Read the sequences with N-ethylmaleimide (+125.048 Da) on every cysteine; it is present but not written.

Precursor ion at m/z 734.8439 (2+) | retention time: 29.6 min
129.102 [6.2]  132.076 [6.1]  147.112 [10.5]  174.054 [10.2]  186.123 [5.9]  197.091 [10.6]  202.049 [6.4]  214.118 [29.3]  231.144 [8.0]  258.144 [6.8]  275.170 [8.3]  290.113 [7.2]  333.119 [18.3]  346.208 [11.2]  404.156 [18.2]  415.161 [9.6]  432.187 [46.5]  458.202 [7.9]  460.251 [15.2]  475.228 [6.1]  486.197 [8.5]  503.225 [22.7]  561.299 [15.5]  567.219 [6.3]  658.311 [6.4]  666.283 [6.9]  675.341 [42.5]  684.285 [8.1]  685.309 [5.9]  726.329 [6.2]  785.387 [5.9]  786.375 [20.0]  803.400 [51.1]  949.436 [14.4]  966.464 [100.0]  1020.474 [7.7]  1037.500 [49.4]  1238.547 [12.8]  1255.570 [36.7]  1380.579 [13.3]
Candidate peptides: {"VNW[+31.9898]AYQNTNAQK": "high, 90%"}
Chemical formula: C63H93N19O22; Error: -0.7 ppm; Bonds covered: 11 of 11; Neutral mass: 1467.673 Da
Marked peaks:
129.102 [6.2] [y1-H2O]  132.076 [6.1] [none]  147.112 [10.5] [y1]  174.054 [10.2] [none]  186.123 [5.9] [a2]  197.091 [10.6] [b2-NH3]  202.049 [6.4] [none]  214.118 [29.3] [b2]  231.144 [8.0] [none]  258.144 [6.8] [y2-NH3]  275.170 [8.3] [y2]  290.113 [7.2] [internal-W[+31.9898]A]  333.119 [18.3] [internal-NW[+31.9898]]  346.208 [11.2] [y3]  404.156 [18.2] [internal-NW[+31.9898]A]  415.161 [9.6] [b3-NH3]  432.187 [46.5] [b3]  458.202 [7.9] [internal-QNTN]  460.251 [15.2] [y4]  475.228 [6.1] [a4]  486.197 [8.5] [b4-NH3]  503.225 [22.7] [b4]  561.299 [15.5] [y5]  567.219 [6.3] [internal-NW[+31.9898]AY]  658.311 [6.4] [y6-NH3]  666.283 [6.9] [b5]  675.341 [42.5] [y6]  684.285 [8.1] [none]  685.309 [5.9] [y11++]  726.329 [6.2] [parent-NH3++]  785.387 [5.9] [y7-H2O]  786.375 [20.0] [y7-NH3]  803.400 [51.1] [y7]  949.436 [14.4] [y8-NH3]  966.464 [100.0] [y8]  1020.474 [7.7] [y9-NH3]  1037.500 [49.4] [y9]  1238.547 [12.8] [y10-NH3]  1255.570 [36.7] [y10]  1380.579 [13.3] [none]

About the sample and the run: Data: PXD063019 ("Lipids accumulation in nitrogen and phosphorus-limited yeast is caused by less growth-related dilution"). The study's record names Yarrowia lipolytica and Rhodotorula toruloides. The sample: strain: IFO0880; material: cells; method: label-free data-dependent acquisition, Orbitrap Fusion Lumos. Cleaved with trypsin. Fragmentation used: HCD.